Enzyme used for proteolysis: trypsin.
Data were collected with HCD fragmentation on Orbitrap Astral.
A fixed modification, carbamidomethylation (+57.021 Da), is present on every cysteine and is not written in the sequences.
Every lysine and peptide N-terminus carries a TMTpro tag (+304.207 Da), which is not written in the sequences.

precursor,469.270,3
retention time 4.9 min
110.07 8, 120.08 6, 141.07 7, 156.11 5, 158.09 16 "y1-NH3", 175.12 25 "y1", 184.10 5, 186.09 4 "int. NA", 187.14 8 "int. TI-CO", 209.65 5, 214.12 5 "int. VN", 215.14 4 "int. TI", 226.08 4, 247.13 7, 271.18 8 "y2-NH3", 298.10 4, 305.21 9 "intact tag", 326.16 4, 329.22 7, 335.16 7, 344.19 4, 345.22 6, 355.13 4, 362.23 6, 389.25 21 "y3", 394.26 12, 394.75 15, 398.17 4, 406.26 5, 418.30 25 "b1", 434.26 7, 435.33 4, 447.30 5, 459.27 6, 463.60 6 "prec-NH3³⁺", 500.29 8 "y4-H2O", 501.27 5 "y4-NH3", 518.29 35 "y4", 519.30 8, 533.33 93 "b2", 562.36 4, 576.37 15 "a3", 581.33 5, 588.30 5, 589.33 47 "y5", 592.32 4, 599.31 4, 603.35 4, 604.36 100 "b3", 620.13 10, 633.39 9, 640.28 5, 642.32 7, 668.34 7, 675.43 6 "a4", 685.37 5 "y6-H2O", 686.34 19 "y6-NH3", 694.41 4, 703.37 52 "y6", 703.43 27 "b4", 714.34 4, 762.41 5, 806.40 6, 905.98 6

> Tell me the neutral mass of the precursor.
(m/z − 1.00728) × 3 = 1404.788 Da.

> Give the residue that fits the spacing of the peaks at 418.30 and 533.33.
The gap equals 115.03 and corresponds to aspartate (D), which has a residue mass of 115.03.

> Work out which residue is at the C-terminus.
Arginine, R.

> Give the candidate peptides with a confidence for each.
- IDAVNAETIR (high, 99%)

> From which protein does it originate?
Mitochondrial-processing peptidase subunit beta (PMPCB, O75439), residues 442 to 451.